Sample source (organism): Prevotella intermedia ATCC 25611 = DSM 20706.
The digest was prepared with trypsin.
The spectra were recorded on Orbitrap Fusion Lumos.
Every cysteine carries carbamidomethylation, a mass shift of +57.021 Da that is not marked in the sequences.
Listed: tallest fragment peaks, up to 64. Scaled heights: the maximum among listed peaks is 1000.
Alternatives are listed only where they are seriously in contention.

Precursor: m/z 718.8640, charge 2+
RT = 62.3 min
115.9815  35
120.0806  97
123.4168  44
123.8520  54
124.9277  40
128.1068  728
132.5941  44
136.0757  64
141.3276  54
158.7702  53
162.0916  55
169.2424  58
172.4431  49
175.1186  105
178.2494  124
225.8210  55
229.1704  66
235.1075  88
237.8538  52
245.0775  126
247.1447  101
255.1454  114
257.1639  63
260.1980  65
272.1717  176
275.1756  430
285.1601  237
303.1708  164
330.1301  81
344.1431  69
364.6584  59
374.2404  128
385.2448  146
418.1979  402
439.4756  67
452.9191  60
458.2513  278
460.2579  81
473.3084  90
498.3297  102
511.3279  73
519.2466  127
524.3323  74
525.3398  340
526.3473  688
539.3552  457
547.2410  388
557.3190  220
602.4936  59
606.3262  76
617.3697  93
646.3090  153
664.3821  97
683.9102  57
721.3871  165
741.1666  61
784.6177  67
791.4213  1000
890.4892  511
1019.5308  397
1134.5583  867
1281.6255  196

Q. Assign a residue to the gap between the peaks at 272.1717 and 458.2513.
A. The gap comes to 186.0796. The residue that fits is tryptophan (W), residue mass 186.0793.

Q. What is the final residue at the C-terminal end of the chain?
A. Arginine (R).

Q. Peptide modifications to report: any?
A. Affirmative: acetylation on the N-terminus.

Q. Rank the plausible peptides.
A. [+42.0106]-LFDEVAYVWPR (high, 90%)

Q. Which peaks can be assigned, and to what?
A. {"y6": 791.4213, "y9": 1134.5583, "a1": 128.1068, "y7": 890.4892, "a2": 275.1756, "b3": 418.1979, "y8": 1019.5308, "b4": 547.2410, "y3": 458.2513, "b2-H2O": 285.1601, "y4": 557.3190, "y10": 1281.6255, "y2": 272.1717, "b2": 303.1708, "b5": 646.3090, "a4": 519.2466, "internal DE": 245.0775, "y2-NH3": 255.1454, "y1": 175.1186, "immonium F": 120.0806, "internal AY": 235.1075, "internal DEV": 344.1431, "immonium Y": 136.0757}